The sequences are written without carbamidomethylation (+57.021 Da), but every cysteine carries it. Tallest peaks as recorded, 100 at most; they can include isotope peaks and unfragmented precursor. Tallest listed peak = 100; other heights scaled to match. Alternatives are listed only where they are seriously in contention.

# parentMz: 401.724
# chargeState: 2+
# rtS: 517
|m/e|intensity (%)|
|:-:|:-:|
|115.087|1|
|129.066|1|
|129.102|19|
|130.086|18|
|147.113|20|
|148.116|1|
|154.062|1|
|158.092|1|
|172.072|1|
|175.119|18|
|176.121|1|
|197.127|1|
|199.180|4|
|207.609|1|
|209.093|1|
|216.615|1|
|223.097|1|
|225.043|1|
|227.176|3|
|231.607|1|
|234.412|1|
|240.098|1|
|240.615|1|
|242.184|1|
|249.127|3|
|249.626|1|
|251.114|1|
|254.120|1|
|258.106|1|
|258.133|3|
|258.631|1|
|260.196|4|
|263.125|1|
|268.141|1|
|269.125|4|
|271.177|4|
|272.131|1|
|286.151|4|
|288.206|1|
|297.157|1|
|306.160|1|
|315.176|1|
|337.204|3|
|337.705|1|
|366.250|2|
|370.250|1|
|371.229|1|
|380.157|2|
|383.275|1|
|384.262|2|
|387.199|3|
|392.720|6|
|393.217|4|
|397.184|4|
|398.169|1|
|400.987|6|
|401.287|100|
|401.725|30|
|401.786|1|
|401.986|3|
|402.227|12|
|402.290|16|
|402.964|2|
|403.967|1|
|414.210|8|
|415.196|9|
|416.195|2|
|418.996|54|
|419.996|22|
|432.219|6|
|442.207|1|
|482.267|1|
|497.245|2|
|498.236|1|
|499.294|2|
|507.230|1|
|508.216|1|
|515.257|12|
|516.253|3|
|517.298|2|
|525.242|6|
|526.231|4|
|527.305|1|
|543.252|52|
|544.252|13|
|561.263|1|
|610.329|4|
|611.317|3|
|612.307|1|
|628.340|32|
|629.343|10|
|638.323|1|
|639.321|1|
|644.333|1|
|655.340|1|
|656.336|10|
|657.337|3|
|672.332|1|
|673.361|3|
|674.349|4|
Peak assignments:
- y1 +R, 175.12
- y4 +EAG, 432.22
- y4^2, 216.62
- y5 +E, 561.26
- y6 +L, 674.35
- b2 +KL, 242.18
- b3 +E, 371.23
- y1-NH3, 158.09
- y3-NH3, 286.15
- y4-H2O, 414.21
- y4-NH3, 415.20
- y4-H2O^2, 207.61
- y5-H2O, 543.25
- y5-H2O^2, 272.13
- y6-H2O, 656.34
- b4-H2O, 482.27
- p-H2O^2, 392.72
- p^2, 401.73
- internal AG, 129.07
- internal EAG-H2O, 240.10
- internal EAG, 258.11
- y1 isotope, 176.12
- p^2 isotope, 402.23
- y5-H2O isotope, 544.25
- y6-H2O isotope, 657.34
First choice: KLEEAGR, probability 0.55; EREAGIK, probability 0.15
Different peptides fit this precursor.
Precursor neutral mass: 801.433 Da

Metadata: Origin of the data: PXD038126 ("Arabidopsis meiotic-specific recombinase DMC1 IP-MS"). Organism(s): Arabidopsis thaliana. Sample conditions: treatment: anti-FLAG immunoprecipitation. Protease used: trypsin. Instrument: Orbitrap Fusion Lumos (fragmentation by HCD).